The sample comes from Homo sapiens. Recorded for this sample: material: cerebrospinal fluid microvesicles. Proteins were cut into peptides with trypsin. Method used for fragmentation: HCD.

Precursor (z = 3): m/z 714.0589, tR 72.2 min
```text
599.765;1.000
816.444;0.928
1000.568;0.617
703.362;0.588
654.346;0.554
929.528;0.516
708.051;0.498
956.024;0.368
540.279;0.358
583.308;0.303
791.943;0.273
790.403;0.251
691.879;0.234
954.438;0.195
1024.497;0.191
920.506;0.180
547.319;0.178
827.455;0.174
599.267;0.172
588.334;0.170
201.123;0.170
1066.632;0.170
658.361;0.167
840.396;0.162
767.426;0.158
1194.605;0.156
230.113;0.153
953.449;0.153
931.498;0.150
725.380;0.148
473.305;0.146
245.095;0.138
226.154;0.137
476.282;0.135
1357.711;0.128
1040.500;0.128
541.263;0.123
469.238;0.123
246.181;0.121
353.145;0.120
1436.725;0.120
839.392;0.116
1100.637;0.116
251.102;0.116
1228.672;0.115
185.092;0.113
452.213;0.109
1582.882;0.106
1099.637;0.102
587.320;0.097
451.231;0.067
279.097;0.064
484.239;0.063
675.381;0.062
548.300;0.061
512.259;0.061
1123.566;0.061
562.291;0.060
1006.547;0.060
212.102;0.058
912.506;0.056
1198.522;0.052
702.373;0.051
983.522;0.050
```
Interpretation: QTASVAPKEEVAILDDNLVK [very high, 99%]
Monoisotopic mass: 2139.1423 Da; Precursor mass error: +5.9 ppm; Intensity explained: 60%; Bond coverage: 15 of 19; Organism: Homo sapiens; Observed mass: 2139.155 Da
Ions assigned:
y7+: 816.444
y9+: 1000.568
y6+: 703.362
b13-NH3++: 654.346
y8+: 929.528
precursor-H2O+++: 708.051
y18++: 956.024
b6-H2O+: 540.279
internal PKEEV: 583.308
y14++: 791.943
b10-NH3+: 1024.497
y17++: 920.506
y15++: 827.455
y5+: 588.334
b12-NH3+: 1194.605
b2+: 230.113
y4+: 473.305
internal PK: 226.154
y12+: 1357.711
b6-NH3+: 541.263
b5-H2O+: 469.238
y2+: 246.181
y10+ isotope: 1100.637
y11+: 1228.672
y10+: 1099.637
internal PKEE: 484.239
b10-H2O++: 512.259
b11-NH3+: 1123.566
y19++: 1006.547
b2-H2O+: 212.102
y8-NH3+: 912.506